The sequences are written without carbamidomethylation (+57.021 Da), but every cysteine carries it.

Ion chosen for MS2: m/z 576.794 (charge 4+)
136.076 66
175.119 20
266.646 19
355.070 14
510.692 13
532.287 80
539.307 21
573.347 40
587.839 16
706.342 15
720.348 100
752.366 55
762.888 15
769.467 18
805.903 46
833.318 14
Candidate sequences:
* TDSREDEISPPPPNPVVK[Glutaryl]GR | about even, 40%
* other | about even, 60%
Precursor neutral mass: 2303.147 Da
Peak identities:
- 175.119: y1+
- 539.307: y9++
- 573.347: y4+
- 587.839: y10++
- 769.467: y6+
- 833.318: b7+

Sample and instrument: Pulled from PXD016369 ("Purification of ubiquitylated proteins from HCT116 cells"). Sample source (organism): Homo sapiens. Experimental condition: strain: HCT116; material: cells; health: colon carcinoma; treatment: untreated; dose: 0 M; time: 0 min; extract: di-Gly peptide enrichment of TUBE-captured ubiquitylated proteins. The proteins were cleaved with trypsin. Data were collected on Q Exactive.